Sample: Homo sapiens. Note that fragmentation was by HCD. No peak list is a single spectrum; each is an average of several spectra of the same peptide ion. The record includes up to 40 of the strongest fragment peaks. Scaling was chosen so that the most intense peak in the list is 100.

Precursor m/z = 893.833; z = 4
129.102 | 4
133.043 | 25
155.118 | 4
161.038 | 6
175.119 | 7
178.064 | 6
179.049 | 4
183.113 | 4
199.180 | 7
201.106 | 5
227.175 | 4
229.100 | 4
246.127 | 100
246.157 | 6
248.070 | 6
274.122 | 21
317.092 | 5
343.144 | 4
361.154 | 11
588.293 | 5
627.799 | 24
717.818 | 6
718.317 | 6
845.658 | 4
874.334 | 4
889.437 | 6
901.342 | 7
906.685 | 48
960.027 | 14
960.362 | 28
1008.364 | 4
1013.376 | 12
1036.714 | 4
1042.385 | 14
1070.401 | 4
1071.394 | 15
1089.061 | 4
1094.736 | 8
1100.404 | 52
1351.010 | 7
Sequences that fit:
- C(cam)ISSSC(cam)C(cam)PSC(cam)C(cam)ESSC(cam)C(cam)RPC(cam)C(cam)C(cam)LRPVC(cam)GR, 90%
Calculated monoisotopic mass: 3571.3021 Da
Protein: Keratin-associated protein 4-12 (KRTAP4-12, Q9BQ66)
Position in protein: 146-173
Species: Homo sapiens
Fragment annotation:
- a1, 133.04
- y1, 175.12
- y4^2, 246.13
- int(SC(cam)), 248.07
- b2, 274.12
- b3-18, 343.14
- b3, 361.15
- y5, 588.29
- y11^2, 717.82
- y11^2 iso1, 718.32
- y20^3, 874.33
- y21^3, 906.69
- y22^3, 960.03
- y22^3 iso1, 960.36
- y23^3, 1013.38
- y24^3, 1042.39
- y25^3, 1071.39
- y26^3, 1100.40
- y21-17^2, 1351.01